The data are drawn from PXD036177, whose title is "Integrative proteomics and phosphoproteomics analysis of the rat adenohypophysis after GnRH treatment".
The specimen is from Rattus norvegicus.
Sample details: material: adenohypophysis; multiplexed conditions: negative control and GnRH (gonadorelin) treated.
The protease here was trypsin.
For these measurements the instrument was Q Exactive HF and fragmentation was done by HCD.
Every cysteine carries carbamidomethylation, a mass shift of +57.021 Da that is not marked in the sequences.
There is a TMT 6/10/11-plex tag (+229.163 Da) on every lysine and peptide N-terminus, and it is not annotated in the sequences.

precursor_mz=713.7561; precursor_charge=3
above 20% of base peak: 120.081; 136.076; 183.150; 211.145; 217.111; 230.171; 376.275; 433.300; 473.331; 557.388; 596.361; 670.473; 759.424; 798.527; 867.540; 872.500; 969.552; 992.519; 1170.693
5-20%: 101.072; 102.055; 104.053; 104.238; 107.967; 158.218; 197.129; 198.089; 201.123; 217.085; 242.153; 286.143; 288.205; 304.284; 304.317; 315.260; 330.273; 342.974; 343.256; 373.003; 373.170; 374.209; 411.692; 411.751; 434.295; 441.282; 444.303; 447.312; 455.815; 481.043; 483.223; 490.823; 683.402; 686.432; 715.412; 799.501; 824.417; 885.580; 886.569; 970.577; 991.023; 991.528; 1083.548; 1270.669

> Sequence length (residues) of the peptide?
15 residues in total.

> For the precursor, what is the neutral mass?
Computed: 2138.246 Da. Method: (m/z − 1.00728) × 3.

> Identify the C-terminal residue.
K (lysine).

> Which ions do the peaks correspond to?
596.361 y3+, 230.171 whole tag, 433.300 y2+, 1170.693 b9+, 759.424 y4+, 376.275 y1+, 670.473 b4+, 183.150 PL-CO internal, 557.388 b3+, 136.076 imm Y, 211.145 PL internal, 969.552 y6+, 798.527 b5+, 867.540 b6-H2O+, 872.500 y5+, 343.256 b1+, 101.072 imm Q, 444.303 b2+, 373.170 SLGD internal, 374.209 PLY internal, 201.123 SL internal, 315.260 a1+

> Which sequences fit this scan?
- LTILQSLGDPLYYGK [99%]

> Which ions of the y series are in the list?
y1, y2, y3, y4, y5 and y6.